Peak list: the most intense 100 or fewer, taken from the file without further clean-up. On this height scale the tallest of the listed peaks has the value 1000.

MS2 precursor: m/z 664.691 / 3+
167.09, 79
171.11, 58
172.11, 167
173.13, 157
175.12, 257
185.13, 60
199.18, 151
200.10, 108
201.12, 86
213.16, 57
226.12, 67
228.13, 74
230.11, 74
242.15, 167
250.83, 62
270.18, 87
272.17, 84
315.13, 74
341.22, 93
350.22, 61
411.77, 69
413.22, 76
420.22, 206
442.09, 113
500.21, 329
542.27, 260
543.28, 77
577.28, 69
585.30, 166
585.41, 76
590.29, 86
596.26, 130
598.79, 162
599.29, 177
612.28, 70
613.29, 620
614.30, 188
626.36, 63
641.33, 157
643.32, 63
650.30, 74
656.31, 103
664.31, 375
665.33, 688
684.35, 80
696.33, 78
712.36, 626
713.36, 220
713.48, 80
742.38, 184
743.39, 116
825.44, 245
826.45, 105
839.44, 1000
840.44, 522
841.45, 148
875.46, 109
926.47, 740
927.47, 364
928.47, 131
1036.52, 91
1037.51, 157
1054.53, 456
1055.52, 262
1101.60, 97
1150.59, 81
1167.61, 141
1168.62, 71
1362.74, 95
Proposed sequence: [Carbamidomethyl]-AADQGLVILQSPTVGYFR, 0.65 / other, 0.35
Measured neutral mass: 1991.051 Da
Peaks accounted for:
y7 839.44
y8 926.47
internal PTVGYF 665.33
b7 712.36
b6 613.29
y7 13C 840.44
y9 1054.53
y8 13C 927.47
b5 500.21
y9 13C 1055.52
y4 542.27
y1 175.12
b8 825.44
b7 13C 713.36
y7++ 420.22
b6 13C 614.30
y6 742.38
internal LQ 242.15
a2 172.11
a6 585.30
internal TV-CO 173.13
y9-NH3 1037.51
y5 641.33
y7 13C2 841.45
y10 1167.61
b6-NH3 596.26
y6 13C 743.39
b2 200.10
b8 13C 826.45
y12-NH3 1362.74
y9-H2O 1036.52
internal GLV 270.18
internal TV 201.12
y10-NH3 1150.59
y4 13C 543.28
b3 315.13
y10 13C 1168.62
internal GL 171.11
internal LV 213.16

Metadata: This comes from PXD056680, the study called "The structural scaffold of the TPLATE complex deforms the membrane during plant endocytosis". The biological source of the sample is Arabidopsis thaliana. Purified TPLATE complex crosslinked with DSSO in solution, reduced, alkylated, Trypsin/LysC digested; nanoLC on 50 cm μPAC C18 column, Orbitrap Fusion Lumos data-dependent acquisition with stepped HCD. Proteins were subjected to digestion with trypsin.